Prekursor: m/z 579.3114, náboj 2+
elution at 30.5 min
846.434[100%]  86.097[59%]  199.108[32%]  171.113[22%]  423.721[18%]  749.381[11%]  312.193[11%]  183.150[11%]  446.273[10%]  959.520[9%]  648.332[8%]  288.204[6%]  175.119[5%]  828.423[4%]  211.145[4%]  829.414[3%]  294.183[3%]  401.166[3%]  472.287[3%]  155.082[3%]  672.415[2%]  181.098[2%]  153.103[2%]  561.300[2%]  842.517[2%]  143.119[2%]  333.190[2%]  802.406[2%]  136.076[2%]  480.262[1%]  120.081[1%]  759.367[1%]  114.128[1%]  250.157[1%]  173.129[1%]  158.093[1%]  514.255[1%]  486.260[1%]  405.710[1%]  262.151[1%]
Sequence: TPIPTSDLASR 99%
Modifications: none; Chemical formula: C49H84N14O18; Calculated monoisotopic mass: 1156.6088 Da; Error: -0.5 ppm; Matched intensity: 92%; From protein: Proteasome subunit alpha type (FUG_LOCUS145485, A0A4U9EMS7); Organism: Gibberella zeae
Fragment matches: 86.097 -> L/I immonium; 158.093 -> y1-NH3; 171.113 -> a2; 175.119 -> y1; 181.098 -> b2-H2O; 183.150 -> internal PI-CO; 199.108 -> b2; 211.145 -> internal PI; 262.151 -> y2; 294.183 -> b3-H2O; 312.193 -> b3; 333.190 -> y3; 401.166 -> internal PTSD; 423.721 -> y8++; 446.273 -> y4; 480.262 -> y9++; 514.255 -> internal PTSDL; 561.300 -> y5; 648.332 -> y6; 749.381 -> y7; 828.423 -> y8-H2O; 829.414 -> y8-NH3; 846.434 -> y8; 959.520 -> y9

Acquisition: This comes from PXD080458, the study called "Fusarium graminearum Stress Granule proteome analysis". The material is from Fusarium graminearum. Enzymatic digestion was performed using trypsin. Note that the instrument was Q Exactive.